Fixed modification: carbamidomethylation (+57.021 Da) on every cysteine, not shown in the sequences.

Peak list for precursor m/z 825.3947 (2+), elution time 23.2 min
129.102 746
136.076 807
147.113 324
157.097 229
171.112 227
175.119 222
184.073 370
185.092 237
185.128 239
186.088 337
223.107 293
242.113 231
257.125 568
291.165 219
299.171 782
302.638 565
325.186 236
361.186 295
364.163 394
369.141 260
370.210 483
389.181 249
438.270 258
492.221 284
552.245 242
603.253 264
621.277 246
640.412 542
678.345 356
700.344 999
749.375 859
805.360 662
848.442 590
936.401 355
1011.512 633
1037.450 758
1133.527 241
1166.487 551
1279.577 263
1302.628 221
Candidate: YSPSGFYVASGDKSGK, very strong
Chemical formula: C74H108N18O25 | Matched intensity: 41% | Backbone bonds with an ion: 8 of 15 | From protein: Actin interacting protein 1 (EmuJ_000994400, A0A068YBR6) | Measured neutral mass: 1648.775 Da
Peaks accounted for:
y1 147.113
y3 291.165
y7 678.345
y8 749.375
y9 848.442
y10 1011.512
y13 1302.628
y14++ 700.344
y1-H2O 129.102
a2 223.107
int. PSG 242.113
int. PSGF 389.181
int. PSGFY 552.245
imm. Y 136.076
Further peaks fit a co-eluting peptide: LGQALETMGQQQGCK/2 at m/z 824.89, with b2 171.112, b3 299.171, y3 364.163, b4 370.210, y4 492.221, y7 805.360, y8 936.401, y9 1037.450, y10 1166.487, y11 1279.577

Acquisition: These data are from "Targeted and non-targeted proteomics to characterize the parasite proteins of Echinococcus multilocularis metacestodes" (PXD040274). The origin of the sample is Echinococcus multilocularis. Sample details: material: metacestode vesicle tissue; method: nanoLC C18, Q Exactive, data-dependent label-free. Enzyme used for proteolysis: trypsin. Fragmentation | HCD.